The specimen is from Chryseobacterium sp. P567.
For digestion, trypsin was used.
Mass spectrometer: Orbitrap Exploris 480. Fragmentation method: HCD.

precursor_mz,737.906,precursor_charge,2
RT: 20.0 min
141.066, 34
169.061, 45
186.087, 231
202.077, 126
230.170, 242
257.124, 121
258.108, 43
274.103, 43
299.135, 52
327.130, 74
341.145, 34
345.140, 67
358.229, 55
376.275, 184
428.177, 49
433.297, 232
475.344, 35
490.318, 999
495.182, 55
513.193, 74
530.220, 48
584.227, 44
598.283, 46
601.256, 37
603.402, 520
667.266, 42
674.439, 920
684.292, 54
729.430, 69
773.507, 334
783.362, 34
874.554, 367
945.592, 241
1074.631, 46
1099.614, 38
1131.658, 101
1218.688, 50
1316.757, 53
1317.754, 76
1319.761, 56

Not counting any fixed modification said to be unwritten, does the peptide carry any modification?
Yes, the peptide has a TMT 6/10/11-plex tag on K14.

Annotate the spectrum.
- y1 +K(tmt), 376.275
- y2 +G, 433.297
- y3 +G, 490.318
- y4 +I, 603.402
- y5 +A, 674.439
- y6 +V, 773.507
- y7 +T, 874.554
- y8 +A, 945.592
- y9 +E, 1074.631
- y10 +G, 1131.658
- y11 +S, 1218.688
- b2 +AN, 186.087
- b3 +A, 257.124
- b6 +SGE, 530.220
- b7 +A, 601.256
- b2-17, 169.061
- b4-17, 327.130
- b6-17, 513.193
- b7-17, 584.227
- b8-18, 684.292
- b9-18, 783.362
- GEA internal, 258.108
- SGE internal, 274.103
- ASGE internal, 345.140
- cleaved tag, 230.170

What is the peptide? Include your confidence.
1. ANASGEATVAIGGK(tmt), 99%

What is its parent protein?
L-glutamate gamma-semialdehyde dehydrogenase (pruA, A0A1Z3W2Z1, Chryseobacterium indologenes), residues 385 to 398.